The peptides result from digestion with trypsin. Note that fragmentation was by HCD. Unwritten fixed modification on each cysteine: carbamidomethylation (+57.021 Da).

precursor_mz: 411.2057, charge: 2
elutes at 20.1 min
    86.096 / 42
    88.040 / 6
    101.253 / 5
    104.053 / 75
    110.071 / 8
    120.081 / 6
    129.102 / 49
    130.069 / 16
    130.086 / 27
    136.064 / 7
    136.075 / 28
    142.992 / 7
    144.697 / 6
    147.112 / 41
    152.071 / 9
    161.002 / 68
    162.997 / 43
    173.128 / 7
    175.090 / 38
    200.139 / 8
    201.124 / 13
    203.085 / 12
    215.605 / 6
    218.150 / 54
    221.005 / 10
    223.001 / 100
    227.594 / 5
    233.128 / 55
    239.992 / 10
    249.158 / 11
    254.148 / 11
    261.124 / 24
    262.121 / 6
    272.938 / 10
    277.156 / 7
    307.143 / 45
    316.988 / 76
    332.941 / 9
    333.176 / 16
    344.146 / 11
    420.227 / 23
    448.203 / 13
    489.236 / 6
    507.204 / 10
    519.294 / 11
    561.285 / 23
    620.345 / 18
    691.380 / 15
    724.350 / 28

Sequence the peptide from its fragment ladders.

Precursor record: m/z 411.2057 | charge 2+ | neutral mass 820.397 Da.

y series, reading in from the C-terminus, initial value water plus a proton (19.018):
y1 147.112: +128.094 = K
y2 218.150: +71.038 = A
y3 333.176: +115.026 = D
y4 448.203: +115.027 = D
y5 561.285: +113.082 = L/I
y6 724.350: +163.065 = Y
What is left from the last y ion to MH+: 97.05 = P

From the N-terminus, the b series, with one proton (1.007) as its origin:
b2 261.124: +260.117 = perhaps L/I + M(+15.99), or P + Y (order unknown)
b4 489.236: +228.112 = perhaps D + L/I, or E + V, or M + P (order unknown)
Between the last b ion and the whole peptide (MH+ - H2O): 314.16 = perhaps K + W, or Q + W (order unknown)

With a calculated mass of 820.397 Da, PYIDDAK is the matched peptide. The steps do not tell L from I, so the letters chosen there are not shown by the ladders.

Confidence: 0.99
Fragment assignments: 86.096 Imm-L/I, 88.040 Imm-D, 129.102 y1-H2O, 130.086 y1-NH3, 136.075 Imm-Y, 147.112 y1, 200.139 y2-H2O, 201.124 y2-NH3, 218.150 y2, 233.128 a2, 261.124 b2, 333.176 y3, 344.146 IDD internal, 448.203 y4, 489.236 b4, 561.285 y5, 724.350 y6